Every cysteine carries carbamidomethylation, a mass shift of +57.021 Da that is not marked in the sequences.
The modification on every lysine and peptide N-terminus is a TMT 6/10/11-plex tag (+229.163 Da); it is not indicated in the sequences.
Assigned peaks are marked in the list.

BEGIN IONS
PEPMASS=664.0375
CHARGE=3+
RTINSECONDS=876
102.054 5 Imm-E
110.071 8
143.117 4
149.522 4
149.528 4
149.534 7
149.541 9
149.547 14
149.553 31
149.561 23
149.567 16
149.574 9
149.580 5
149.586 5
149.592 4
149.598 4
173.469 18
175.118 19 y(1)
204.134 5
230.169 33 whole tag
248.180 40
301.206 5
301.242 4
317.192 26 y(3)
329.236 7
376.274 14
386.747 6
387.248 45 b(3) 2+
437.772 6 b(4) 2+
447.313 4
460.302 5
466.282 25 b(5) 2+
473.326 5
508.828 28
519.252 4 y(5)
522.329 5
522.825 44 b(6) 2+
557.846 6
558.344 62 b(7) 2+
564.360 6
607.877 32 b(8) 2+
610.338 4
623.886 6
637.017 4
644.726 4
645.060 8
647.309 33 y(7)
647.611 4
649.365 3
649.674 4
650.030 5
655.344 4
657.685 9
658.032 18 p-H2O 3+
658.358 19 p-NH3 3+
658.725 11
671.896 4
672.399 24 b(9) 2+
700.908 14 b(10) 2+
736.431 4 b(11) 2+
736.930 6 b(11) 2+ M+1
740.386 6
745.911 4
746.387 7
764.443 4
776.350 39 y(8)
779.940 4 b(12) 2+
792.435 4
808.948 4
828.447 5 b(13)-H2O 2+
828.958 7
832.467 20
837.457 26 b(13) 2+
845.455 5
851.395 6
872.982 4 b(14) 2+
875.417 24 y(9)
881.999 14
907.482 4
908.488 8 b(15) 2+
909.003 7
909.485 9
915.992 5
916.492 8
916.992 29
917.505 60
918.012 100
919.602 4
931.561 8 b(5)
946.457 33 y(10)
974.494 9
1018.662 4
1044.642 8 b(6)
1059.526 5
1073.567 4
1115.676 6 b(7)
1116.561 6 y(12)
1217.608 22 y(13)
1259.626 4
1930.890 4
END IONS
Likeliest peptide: KADTGIAVEGASDAAR, probability 99%
Modified residues: only the fixed ones | Formula: C78[13C]8H146N22[15N]2O29 | Calculated mass: 1989.0897 Da | Precursor mass error: +0.5 ppm | Backbone bonds with an ion: 13 of 15 | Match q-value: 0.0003 | Source protein: Plasma membrane ATPase (CTHT_0008510, G0S027) | Position in protein: 641-656 | Species: Chaetomium thermophilum | Order not fixed by the main ion series: K1-D3
Probably mixed in: VGGSSEVEVGEKK, 3+, precursor 664.72. Ions: y(1) 376.274, b(6) 746.387, b(7) 845.455, b(8) 974.494, y(5) 1018.662, b(9) 1073.567, b(11) 1259.626

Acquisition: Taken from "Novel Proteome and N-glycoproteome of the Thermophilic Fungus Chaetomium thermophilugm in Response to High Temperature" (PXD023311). The sample is from Thermochaetoides thermophila. Conditions of this sample: strain: CGMCC 3.17990; material: mycelium; medium: CCM medium; time: 3 days growth; temperature: 30, 50 and 55 °C mixed in one TMT set; fraction: 12. The sample was digested using trypsin. Acquisition: HCD on Q Exactive Plus.